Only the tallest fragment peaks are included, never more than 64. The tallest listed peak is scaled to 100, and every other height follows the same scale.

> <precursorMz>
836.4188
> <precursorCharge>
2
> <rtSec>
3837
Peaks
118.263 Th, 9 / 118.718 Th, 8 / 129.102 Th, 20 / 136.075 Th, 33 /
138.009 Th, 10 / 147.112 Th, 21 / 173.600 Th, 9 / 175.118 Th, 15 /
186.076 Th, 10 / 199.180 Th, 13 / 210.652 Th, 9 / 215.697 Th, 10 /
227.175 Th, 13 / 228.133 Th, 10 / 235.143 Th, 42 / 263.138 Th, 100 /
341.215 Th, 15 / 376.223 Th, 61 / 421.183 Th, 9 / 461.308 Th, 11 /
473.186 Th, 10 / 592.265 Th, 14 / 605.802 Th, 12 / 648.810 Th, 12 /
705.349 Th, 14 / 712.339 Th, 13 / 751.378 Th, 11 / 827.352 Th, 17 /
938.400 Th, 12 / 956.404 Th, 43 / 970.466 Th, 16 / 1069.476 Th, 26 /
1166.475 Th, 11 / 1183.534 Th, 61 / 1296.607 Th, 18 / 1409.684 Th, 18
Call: YVLINIEDDQGHQK (99%)
Modifications: none
Formula: C73H114N20O25
Calculated monoisotopic mass: 1670.8264 Da
Precursor error: -2.0 ppm
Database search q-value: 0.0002
Neutral mass: 1670.823 Da
Order taken from the database: Y1-V2, D9-Q13
Identified fragments: 147.112 [y1], 712.339 [y6], 827.352 [y7], 956.404 [y8], 1069.476 [y9], 1183.534 [y10], 592.265 [y10++], 1296.607 [y11], 648.810 [y11++], 1409.684 [y12], 705.349 [y12++], 263.138 [b2], 376.223 [b3], 129.102 [y1-H2O], 938.400 [y8-H2O], 235.143 [a2], 199.180 [internal LI-CO], 227.175 [internal LI], 228.133 [internal IN], 341.215 [internal LIN], 473.186 [internal IEDD], 136.075 [Imm-Y]

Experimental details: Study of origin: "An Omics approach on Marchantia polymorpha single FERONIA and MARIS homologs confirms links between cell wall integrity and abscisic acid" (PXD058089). Biological source: Marchantia polymorpha. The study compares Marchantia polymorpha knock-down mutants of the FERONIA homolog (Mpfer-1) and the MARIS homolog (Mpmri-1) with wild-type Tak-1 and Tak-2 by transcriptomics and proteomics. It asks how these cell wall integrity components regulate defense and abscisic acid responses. Conditions of this sample: run type: fraction series; material: thallus with rhizoids; pooled conditions: Tak-1, Tak-2, Mpfer-1, Mpmri-1; extract: strong cation exchange fractionation; fraction: SCX fraction 8. Proteins were proteolysed with trypsin. Which instrument and fragmentation? Q Exactive Plus and HCD.